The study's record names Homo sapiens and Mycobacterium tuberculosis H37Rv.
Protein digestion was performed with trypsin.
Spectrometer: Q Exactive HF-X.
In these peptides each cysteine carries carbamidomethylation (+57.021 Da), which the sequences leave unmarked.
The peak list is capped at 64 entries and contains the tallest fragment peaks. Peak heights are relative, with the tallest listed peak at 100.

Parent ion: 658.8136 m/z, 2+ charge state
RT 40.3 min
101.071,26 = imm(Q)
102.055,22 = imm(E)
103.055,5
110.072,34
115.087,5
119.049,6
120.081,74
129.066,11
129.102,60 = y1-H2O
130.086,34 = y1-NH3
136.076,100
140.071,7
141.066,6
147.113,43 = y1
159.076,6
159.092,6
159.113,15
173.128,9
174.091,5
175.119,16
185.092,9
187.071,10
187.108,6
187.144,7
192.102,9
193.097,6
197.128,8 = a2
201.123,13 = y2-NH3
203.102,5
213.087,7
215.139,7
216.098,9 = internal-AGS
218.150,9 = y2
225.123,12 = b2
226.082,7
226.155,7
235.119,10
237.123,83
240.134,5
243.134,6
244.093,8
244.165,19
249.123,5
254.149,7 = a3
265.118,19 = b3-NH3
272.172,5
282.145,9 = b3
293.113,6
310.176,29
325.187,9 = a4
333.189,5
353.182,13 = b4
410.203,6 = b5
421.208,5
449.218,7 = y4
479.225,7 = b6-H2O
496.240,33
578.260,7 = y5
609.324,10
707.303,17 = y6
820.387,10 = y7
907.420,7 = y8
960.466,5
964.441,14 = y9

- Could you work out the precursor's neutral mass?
  Evaluating 2 × (m/z − 1.00728) gives 1315.613 Da.

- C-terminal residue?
  Lysine, i.e. K.

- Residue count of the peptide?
  Its length is 13 residues.

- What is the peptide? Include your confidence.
  (pyro)-QLGAGSIEECAAK [99%]

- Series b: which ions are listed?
  b2, b3, b4 and b5.

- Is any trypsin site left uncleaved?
  No, none.

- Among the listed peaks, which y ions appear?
  y1, y2, y4, y5, y6, y7, y8 and y9.

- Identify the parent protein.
  Plasminogen (PLG, P00747, Homo sapiens), residues 40 to 52.